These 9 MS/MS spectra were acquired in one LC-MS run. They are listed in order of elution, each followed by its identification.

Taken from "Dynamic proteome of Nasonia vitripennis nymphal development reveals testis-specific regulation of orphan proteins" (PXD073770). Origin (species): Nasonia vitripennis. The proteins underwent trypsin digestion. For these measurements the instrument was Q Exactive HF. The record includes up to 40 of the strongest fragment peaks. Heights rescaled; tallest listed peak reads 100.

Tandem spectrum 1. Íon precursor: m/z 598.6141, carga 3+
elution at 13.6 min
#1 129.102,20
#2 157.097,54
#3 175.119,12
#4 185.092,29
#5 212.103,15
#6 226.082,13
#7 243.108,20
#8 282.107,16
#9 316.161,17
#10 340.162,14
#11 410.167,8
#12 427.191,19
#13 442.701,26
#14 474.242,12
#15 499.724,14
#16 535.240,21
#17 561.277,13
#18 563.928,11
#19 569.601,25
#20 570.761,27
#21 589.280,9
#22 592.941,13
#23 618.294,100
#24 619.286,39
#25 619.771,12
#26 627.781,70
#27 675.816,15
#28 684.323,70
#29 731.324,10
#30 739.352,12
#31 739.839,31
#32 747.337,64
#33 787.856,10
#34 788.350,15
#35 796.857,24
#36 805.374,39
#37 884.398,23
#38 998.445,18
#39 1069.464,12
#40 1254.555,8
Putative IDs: {"SPNQLNAANHEGSGGNAR": 0.99}
Intensity explained: 84%
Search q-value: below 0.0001
Peak identities:
- 175.119: y1+
- 474.242: y5+
- 561.277: y6+
- 618.294: y7+
- 747.337: y8+
- 884.398: y9+
- 442.701: y9++
- 998.445: y10+
- 499.724: y10++
- 1069.464: y11+
- 535.240: y11++
- 570.761: y12++
- 1254.555: y13+
- 627.781: y13++
- 684.323: y14++
- 805.374: y16++
- 569.601: y17+++
- 185.092: b2+
- 427.191: b4+
- 675.816: y14-NH3++
- 739.352: y15-H2O++
- 739.839: y15-NH3++
- 796.857: y16-NH3++
- 282.107: b3-NH3+
- 410.167: b4-NH3+
- 157.097: a2+
- 592.941: precursor-NH3+++
- 212.103: PN internal
- 243.108: NQ internal
- 340.162: PNQ internal

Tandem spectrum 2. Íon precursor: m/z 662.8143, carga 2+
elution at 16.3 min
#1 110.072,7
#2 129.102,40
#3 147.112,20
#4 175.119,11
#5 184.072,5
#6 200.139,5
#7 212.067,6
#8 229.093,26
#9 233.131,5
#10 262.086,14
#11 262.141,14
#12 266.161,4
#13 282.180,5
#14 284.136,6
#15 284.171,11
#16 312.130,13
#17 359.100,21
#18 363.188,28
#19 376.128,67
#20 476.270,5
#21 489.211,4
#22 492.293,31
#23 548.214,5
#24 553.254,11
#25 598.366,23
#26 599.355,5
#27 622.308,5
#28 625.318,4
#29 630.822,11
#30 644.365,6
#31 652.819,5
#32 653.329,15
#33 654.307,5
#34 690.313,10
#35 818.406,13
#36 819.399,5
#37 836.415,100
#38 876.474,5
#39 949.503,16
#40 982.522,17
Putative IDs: {"NNM[Oxidation]IPNGHFHK": 0.99}
Intensity explained: 61%
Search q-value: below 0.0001
Taxon: Nasonia vitripennis
Peak identities:
- 147.112: y1+
- 284.171: y2+
- 625.318: y5+
- 836.415: y7+
- 949.503: y8+
- 229.093: b2+
- 376.128: b3+
- 489.211: b4+
- 129.102: y1-H2O+
- 266.161: y2-H2O+
- 212.067: b2-NH3+
- 312.130: b3-CH4SO+
- 359.100: b3-NH3+
- 262.086: NM[Oxidation] internal
- 553.254: PNGHF internal
- 690.313: PNGHFH internal
- 110.072: imm H

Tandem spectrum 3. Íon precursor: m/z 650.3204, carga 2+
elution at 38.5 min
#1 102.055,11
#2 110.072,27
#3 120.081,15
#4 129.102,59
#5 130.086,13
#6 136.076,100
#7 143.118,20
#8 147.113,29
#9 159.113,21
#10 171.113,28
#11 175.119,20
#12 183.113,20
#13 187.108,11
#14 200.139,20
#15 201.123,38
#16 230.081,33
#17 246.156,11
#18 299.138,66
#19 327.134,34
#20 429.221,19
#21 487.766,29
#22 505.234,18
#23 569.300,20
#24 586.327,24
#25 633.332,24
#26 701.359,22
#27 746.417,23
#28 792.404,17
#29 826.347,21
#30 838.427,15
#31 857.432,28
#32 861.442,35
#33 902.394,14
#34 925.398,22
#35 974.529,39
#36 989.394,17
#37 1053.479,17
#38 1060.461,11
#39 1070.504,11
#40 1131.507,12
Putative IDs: {"SVM[Oxidation]QTFENTVK": 0.90}
Intensity explained: 17%
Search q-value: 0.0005
Taxon: Nasonia vitripennis
Peak identities:
- 147.113: y1+
- 838.427: y7+
- 187.108: b2+
- 129.102: y1-H2O+
- 130.086: y1-NH3+
- 159.113: a2+
- 102.055: imm E
- 120.081: imm F

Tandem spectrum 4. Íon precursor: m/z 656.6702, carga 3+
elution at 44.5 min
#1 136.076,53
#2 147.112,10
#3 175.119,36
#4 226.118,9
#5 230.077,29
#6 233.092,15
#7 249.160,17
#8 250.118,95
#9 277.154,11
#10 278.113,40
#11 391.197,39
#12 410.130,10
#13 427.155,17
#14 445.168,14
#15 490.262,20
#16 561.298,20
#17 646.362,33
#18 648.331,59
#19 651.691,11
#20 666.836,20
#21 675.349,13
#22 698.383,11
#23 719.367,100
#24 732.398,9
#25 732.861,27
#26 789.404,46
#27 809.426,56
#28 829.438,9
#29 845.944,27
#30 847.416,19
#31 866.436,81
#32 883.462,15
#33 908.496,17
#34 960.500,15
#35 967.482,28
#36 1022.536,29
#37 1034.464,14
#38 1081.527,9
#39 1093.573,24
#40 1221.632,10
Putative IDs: {"NYILDQQANVYGSAQKR": 0.99}
Intensity explained: 53%
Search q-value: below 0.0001
Taxon: Nasonia vitripennis
Peak identities:
- 175.119: y1+
- 646.362: y6+
- 809.426: y7+
- 908.496: y8+
- 1022.536: y9+
- 1093.573: y10+
- 1221.632: y11+
- 675.349: y12++
- 732.861: y13++
- 789.404: y14++
- 845.944: y15++
- 278.113: b2+
- 391.197: b3+
- 666.836: y12-NH3++
- 250.118: a2+
- 249.160: YI-CO internal
- 277.154: YI internal
- 136.076: imm Y
Probably mixed in: DNNTFASASLDR/2 at m/z 655.80, with b2+ 230.077, b4+ 445.168, y4+ 490.262, y5+ 561.298, y6+ 648.331, y7+ 719.367, y8+ 866.436, y9+ 967.482, y10+ 1081.527

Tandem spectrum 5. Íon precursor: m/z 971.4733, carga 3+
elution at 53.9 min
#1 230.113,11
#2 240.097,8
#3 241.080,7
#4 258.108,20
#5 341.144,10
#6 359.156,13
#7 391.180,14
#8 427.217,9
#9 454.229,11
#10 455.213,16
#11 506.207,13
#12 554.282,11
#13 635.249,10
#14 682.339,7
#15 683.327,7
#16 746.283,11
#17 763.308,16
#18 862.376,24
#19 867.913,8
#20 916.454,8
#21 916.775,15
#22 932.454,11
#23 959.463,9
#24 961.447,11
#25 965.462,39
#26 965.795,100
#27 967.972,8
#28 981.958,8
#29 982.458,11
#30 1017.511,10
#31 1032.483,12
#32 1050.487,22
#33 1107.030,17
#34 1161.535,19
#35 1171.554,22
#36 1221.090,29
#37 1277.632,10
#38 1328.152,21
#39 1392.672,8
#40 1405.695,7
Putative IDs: {"QETIVELHLDTEQSKEAVVQEDKDE": 0.99}
Intensity explained: 91%
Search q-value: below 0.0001
Peak identities:
- 391.180: y3+
- 506.207: y4+
- 635.249: y5+
- 763.308: y6+
- 862.376: y7+
- 961.447: y8+
- 1032.483: y9+
- 1161.535: y10+
- 981.958: y17++
- 1050.487: y18++
- 1107.030: y19++
- 1171.554: y20++
- 1221.090: y21++
- 1277.632: y22++
- 1328.152: y23++
- 1392.672: y24++
- 258.108: b2+
- 359.156: b3+
- 746.283: y6-NH3+
- 240.097: b2-H2O+
- 241.080: b2-NH3+
- 341.144: b3-H2O+
- 454.229: b4-H2O+
- 455.213: b4-NH3+
- 554.282: b5-NH3+
- 682.339: b6-H2O+
- 683.327: b6-NH3+
- 932.454: b16-NH3++
- 967.972: b17-NH3++
- 1017.511: b18-NH3++
- 230.113: a2+
- 965.462: precursor-H2O+++
- 965.795: precursor-NH3+++
- 982.458: y17++ isotope

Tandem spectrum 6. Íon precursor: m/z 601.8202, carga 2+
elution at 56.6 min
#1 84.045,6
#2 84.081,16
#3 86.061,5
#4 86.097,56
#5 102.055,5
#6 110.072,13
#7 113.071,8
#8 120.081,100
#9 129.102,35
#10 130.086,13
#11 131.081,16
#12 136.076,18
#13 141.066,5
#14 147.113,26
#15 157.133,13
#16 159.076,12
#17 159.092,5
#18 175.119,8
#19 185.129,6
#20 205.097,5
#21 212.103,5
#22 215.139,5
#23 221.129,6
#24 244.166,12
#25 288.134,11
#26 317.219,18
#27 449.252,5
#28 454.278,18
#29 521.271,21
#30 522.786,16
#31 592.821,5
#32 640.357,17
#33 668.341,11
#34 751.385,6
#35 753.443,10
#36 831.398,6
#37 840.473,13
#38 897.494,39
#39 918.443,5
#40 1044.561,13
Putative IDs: {"GTFGSLWHGIK": 0.99}
Intensity explained: 76%
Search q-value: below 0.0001
Taxon: Nasonia vitripennis
Peak identities:
- 147.113: y1+
- 317.219: y3+
- 454.278: y4+
- 640.357: y5+
- 753.443: y6+
- 840.473: y7+
- 897.494: y8+
- 449.252: y8++
- 1044.561: y9+
- 522.786: y9++
- 159.076: b2+
- 129.102: y1-H2O+
- 130.086: y1-NH3+
- 141.066: b2-H2O+
- 288.134: b3-H2O+
- 131.081: a2+
- 592.821: precursor-H2O++
- 205.097: FG internal
- 84.081: imm K-NH3
- 86.097: imm L/I
- 110.072: imm H
- 120.081: imm F
- 159.092: imm W

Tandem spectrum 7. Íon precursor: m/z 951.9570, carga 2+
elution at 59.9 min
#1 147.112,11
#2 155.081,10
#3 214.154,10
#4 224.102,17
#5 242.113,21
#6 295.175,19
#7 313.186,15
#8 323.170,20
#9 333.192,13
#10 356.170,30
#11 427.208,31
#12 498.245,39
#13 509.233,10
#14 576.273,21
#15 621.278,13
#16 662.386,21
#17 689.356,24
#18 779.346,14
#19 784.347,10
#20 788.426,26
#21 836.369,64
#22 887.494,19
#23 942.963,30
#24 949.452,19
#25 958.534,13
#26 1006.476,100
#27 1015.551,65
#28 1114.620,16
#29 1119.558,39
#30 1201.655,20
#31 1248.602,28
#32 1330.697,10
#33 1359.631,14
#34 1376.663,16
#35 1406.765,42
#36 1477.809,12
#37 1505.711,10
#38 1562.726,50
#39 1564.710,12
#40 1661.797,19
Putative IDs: {"GPSVGEQEIGLGGTC[Carbamidomethyl]QWK": 0.99}
Intensity explained: 51%
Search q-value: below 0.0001
Taxon: Nasonia vitripennis
Peak identities:
- 147.112: y1+
- 333.192: y2+
- 621.278: y4+
- 779.346: y6+
- 836.369: y7+
- 949.452: y8+
- 1006.476: y9+
- 1119.558: y10+
- 1248.602: y11+
- 1376.663: y12+
- 1505.711: y13+
- 1562.726: y14+
- 1661.797: y15+
- 155.081: b2+
- 242.113: b3+
- 784.347: b8+
- 1359.631: y12-NH3+
- 224.102: b3-H2O+
- 323.170: b4-H2O+
- 509.233: b6-H2O+
Probably mixed in: QLDTDESVGAVVITGNER/2 at m/z 951.98, with y5+ 576.273, y6+ 689.356, y7+ 788.426, y8+ 887.494, y9+ 958.534, y10+ 1015.551, y11+ 1114.620, y12+ 1201.655, y13+ 1330.697

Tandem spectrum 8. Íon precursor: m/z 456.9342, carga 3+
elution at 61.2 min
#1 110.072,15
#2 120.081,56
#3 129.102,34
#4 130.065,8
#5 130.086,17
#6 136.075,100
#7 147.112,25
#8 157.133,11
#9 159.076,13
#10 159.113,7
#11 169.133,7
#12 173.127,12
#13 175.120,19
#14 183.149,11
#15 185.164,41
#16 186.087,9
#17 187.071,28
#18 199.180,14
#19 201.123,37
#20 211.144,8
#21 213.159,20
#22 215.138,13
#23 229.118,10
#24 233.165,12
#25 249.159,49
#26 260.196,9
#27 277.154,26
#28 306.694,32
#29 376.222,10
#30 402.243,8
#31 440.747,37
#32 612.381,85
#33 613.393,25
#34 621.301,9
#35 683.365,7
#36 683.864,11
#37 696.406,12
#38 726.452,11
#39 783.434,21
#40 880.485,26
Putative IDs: {"YLVLPSGELHIK": 0.99}
Intensity explained: 43%
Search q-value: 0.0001
Peak identities:
- 147.112: y1+
- 260.196: y2+
- 696.406: y6+
- 783.434: y7+
- 880.485: y8+
- 440.747: y8++
- 277.154: b2+
- 376.222: b3+
- 129.102: y1-H2O+
- 130.086: y1-NH3+
- 249.159: a2+
- 621.301: PSGELH internal
- 110.072: imm H
- 136.075: imm Y

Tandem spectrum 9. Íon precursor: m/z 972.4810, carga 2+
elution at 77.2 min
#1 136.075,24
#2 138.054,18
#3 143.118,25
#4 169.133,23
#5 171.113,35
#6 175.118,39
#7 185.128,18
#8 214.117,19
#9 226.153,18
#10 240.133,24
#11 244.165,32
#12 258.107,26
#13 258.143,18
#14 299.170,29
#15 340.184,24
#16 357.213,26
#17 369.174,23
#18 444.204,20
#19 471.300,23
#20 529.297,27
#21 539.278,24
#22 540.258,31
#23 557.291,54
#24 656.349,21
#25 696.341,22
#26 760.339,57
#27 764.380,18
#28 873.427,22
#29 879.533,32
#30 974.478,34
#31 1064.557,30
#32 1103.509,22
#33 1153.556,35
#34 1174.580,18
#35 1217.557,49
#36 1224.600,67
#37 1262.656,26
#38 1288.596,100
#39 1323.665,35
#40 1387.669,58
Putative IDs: {"AVESGLVANETLGYFM[Oxidation]AR": 0.95, "AVSEGLVANETLGYFM[Oxidation]AR": 0.05}
Intensity explained: 72%
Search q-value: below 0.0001
Taxon: Nasonia vitripennis
Peak identities (first sequence):
- 175.118: y1+
- 540.258: y4+
- 760.339: y6+
- 873.427: y7+
- 974.478: y8+
- 1103.509: y9+
- 1217.557: y10+
- 1288.596: y11+
- 1387.669: y12+
- 171.113: b2+
- 444.204: b5+
- 557.291: b6+
- 656.349: b7+
- 696.341: y6-CH4SO+
- 1153.556: y10-CH4SO+
- 1323.665: y12-CH4SO+
- 369.174: b4-H2O+
- 539.278: b6-H2O+
- 1224.600: b13-NH3+
- 143.118: a2+
- 529.297: a6+
- 240.133: SGL-H2O internal
- 258.143: SGL internal
- 357.213: SGLV internal
- 136.075: imm Y